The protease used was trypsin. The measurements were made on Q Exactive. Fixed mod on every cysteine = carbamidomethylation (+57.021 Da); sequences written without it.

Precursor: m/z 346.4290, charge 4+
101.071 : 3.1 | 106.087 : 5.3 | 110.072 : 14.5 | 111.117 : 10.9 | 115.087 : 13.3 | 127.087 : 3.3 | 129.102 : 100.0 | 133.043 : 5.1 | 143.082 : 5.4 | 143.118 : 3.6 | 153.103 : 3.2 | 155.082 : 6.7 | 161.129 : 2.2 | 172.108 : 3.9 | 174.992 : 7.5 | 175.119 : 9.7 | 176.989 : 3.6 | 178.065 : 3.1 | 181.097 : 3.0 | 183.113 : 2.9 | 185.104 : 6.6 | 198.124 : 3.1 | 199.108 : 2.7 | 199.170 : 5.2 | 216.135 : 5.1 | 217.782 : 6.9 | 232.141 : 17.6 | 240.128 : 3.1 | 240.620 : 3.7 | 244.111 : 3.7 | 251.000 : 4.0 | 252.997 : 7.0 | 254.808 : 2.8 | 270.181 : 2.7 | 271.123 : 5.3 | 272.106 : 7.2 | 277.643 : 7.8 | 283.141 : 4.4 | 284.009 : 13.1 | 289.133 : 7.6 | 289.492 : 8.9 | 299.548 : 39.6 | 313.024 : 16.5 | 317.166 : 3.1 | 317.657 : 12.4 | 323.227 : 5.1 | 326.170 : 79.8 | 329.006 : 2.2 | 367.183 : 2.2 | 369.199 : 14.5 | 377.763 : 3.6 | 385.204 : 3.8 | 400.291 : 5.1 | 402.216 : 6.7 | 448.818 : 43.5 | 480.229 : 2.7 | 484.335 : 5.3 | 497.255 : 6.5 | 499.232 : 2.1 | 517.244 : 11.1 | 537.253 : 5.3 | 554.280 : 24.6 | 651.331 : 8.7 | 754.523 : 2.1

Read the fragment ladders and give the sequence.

With m/z 346.4290 and charge 4+, the precursor has a neutral mass of 1381.687 Da.

Series: y; read from: C-terminus; start: water plus a proton (19.018):
y1 175.119: +156.101 = R
y2 232.141: +57.022 = G
y3 369.199: +137.058 = H
y4 497.255: +128.056 = Q
y5 554.280: +57.025 = G
y6 651.331: +97.051 = P
Remainder from the last y ion to MH+: 731.36 = a gap, left open

The b series is read from the N-terminus and starts from a proton (1.007):
b2 289.133: +288.126 = a gap that could be C(+57.02) + K
b3 402.216: +113.083 = L/I
b4 517.244: +115.028 = D

Given the precursor mass, the b ion at 517.244 and the y ion at 651.331 break bonds that are 215.13 apart: a gap that could be K + S

Partial sequence: [288.126 Da]LD[215.13 Da]PGQHGR. L is written for L/I.

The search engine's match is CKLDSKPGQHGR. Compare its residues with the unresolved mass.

C(+57.02)K weighs 288.126, for the gap of 288.126.
SK weighs 215.127, for the gap of 215.13.
Peptide mass: 1381.688 Da (calculated).

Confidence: 98%
What each peak is: 101.071: immonium Q | 110.072: immonium H | 127.087: PG-CO internal | 133.043: a1 | 155.082: PG internal | 175.119: y1 | 185.104: y3++ | 198.124: SK-H2O internal | 216.135: SK internal | 217.782: y6+++ | 232.141: y2 | 240.620: y4-NH3++ | 271.123: b2-H2O | 272.106: b2-NH3 | 277.643: y5++ | 283.141: PGQ internal | 289.133: b2 | 289.492: y8+++ | 317.657: y6-NH3++ | 326.170: y6++ | 369.199: y3 | 402.216: b3 | 480.229: y4-NH3 | 497.255: y4 | 499.232: b4-H2O | 517.244: b4 | 537.253: y5-NH3 | 554.280: y5 | 651.331: y6